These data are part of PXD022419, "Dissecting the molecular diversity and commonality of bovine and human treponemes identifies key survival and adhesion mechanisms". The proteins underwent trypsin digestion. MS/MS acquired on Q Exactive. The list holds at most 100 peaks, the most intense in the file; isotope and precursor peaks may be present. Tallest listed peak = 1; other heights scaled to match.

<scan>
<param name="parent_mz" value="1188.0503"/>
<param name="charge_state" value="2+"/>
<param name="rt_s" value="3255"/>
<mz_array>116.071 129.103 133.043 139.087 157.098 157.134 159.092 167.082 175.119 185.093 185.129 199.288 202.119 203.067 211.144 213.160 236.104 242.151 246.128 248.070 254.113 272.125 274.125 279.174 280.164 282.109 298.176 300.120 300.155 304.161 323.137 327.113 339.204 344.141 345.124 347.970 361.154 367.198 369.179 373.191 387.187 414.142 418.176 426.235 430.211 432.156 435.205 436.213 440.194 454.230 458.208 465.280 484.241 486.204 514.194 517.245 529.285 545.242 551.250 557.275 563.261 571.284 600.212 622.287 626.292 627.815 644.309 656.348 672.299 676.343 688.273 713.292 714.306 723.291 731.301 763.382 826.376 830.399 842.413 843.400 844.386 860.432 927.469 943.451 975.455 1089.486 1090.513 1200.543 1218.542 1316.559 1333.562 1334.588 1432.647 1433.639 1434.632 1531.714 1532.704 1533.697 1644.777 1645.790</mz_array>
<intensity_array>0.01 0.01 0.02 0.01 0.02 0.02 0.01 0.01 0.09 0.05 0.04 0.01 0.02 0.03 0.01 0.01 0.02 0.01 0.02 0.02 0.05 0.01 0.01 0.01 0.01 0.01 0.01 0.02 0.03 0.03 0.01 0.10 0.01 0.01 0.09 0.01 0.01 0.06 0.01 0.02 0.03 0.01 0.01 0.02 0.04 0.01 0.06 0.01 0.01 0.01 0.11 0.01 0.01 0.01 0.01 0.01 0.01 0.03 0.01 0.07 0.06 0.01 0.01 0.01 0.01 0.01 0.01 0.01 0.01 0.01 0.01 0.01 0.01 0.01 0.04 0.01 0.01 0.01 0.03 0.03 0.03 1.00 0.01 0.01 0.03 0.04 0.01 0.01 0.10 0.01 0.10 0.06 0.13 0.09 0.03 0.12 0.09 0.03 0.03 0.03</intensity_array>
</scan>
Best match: LADSPSC[Carbamidomethyl]IVVDENDPSLQMER (almost certain, 99%)
PTMs: carbamidomethylation on C7; Calculated monoisotopic mass: 2374.0781 Da; Precursor mass error: +3.4 ppm; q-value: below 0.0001; Protein: Chaperone protein HtpG (htpG, A0AA87NRT2); Observed mass: 2374.086 Da
Annotated peaks:
* 860.432 = y7
* 1432.647 = y12
* 1531.714 = y13
* 458.208 = internal-PSC[Carbamidomethyl]I
* 1218.542 = y10
* 1333.562 = y11
* 327.113 = internal-PSC[Carbamidomethyl]-H2O
* 1532.704 = y13 iso1
* 345.124 = internal-PSC[Carbamidomethyl]
* 1433.639 = y12 iso1
* 175.119 = y1
* 557.275 = internal-PSC[Carbamidomethyl]IV
* 435.205 = y3
* 563.261 = y4
* 254.113 = internal-SPS-H2O
* 185.093 = internal-SP
* 185.129 = b2
* 731.301 = b7
* 1089.486 = y9
* 975.455 = y8
* 1434.632 = y12 iso2
* 842.413 = y7-H2O
* 300.155 = b3
* 844.386 = b8
* 843.400 = y7-NH3
* 203.067 = internal-DS
* 1533.697 = y13 iso2
* 1644.777 = y14
* 545.242 = y4-H2O
* 1645.790 = y14 iso1
* 387.187 = b4
* 304.161 = y2
* 373.191 = internal-C[Carbamidomethyl]IV
* 157.134 = a2
* 133.043 = C(cam) immonium
* 426.235 = internal-PSLQ
* 248.070 = internal-SC[Carbamidomethyl]
* 300.120 = internal-DSP
* 157.098 = internal-SP-CO
* 1200.543 = y10-H2O
* 763.382 = y6
* 676.343 = y5
* 826.376 = b8-H2O
* 369.179 = b4-H2O
* 282.109 = internal-DSP-H2O
* 167.082 = internal-SP-H2O
* 943.451 = b9
* 656.348 = internal-PSC[Carbamidomethyl]IVV
* 213.160 = internal-IV
* 1316.559 = y11-NH3
* 272.125 = internal-SPS
* 713.292 = b7-H2O
* 484.241 = b5
* 361.154 = internal-SC[Carbamidomethyl]I
* 432.156 = internal-SPSC[Carbamidomethyl]
* 298.176 = internal-PSL
* 418.176 = y3-NH3
* 242.151 = internal-LQ
* 280.164 = internal-PSL-H2O